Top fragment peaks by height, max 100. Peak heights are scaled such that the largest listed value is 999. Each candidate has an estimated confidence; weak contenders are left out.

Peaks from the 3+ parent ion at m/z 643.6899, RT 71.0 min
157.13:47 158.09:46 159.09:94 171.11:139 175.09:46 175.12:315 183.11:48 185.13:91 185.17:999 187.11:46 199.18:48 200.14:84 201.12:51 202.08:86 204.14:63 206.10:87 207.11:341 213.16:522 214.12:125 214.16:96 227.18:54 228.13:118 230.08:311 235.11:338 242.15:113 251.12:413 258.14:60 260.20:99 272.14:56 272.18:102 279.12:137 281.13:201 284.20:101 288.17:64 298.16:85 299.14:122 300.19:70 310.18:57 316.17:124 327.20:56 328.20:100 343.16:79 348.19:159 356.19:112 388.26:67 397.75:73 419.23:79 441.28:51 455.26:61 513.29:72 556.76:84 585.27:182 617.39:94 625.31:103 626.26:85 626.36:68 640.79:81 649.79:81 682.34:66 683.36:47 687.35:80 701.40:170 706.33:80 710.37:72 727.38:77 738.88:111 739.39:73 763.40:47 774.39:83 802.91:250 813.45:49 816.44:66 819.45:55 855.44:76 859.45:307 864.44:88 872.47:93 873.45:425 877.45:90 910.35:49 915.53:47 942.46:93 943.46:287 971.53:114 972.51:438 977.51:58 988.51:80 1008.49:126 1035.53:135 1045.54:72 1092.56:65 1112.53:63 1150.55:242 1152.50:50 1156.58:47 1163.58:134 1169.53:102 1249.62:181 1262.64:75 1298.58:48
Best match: IVVNLQVADIHNHESIK
P(correct): 99%
Modified residues: none
Molecular formula: C85H141N25O26
Theoretical neutral mass: 1928.0480 Da
Precursor error: -0.0 ppm
Intensity explained: 17%
Protein: Cysteine proteinase (A0A8R2C5E0)
Location: 67-83
Neutral mass: 1928.048 Da
Order not fixed by the main ion series: I1-V2, V3-Q6, N12-S15, I16-K17
Annotation: 260.20 -> y2; 727.38 -> y6; 864.44 -> y7; 977.51 -> y8; 1092.56 -> y9; 1163.58 -> y10; 1262.64 -> y11; 213.16 -> b2; 687.35 -> y12-NH3^2; 185.17 -> a2
Probable second peptide in the scan: MFMNM[Oxidation]EVLQK, charge 2, m/z 643.80; its peaks: 279.12 -> b2; 388.26 -> y3; 763.40 -> y6; 877.45 -> y7; 1008.49 -> y8

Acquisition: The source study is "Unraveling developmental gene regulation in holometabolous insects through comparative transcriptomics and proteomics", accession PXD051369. Organism: Bombyx mori. Sample details: material: whole animal; time: pupa, day 3 post-pupation; stage: pupa. enzyme=trypsin. How were the spectra acquired? On Orbitrap Exploris 480, using HCD.